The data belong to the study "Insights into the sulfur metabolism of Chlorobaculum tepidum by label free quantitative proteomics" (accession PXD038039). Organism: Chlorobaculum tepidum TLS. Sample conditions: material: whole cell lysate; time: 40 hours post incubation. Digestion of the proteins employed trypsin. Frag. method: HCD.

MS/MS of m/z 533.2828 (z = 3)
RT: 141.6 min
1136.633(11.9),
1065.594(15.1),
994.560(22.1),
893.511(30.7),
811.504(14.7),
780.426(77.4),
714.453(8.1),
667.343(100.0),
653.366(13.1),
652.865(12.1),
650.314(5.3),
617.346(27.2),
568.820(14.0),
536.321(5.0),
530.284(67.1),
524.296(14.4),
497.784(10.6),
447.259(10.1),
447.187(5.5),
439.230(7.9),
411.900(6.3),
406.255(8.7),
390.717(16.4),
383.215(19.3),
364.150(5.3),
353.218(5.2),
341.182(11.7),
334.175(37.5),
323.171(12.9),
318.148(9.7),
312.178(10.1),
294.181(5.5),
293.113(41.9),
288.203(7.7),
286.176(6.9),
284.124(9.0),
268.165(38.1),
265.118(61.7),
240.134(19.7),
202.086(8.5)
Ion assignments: 318.148 is b3 | 406.255 is y7++ | 714.453 is y6 | 811.504 is y7
Assignment: VAM[+15.9949]PADWPNNLLIK [0.60]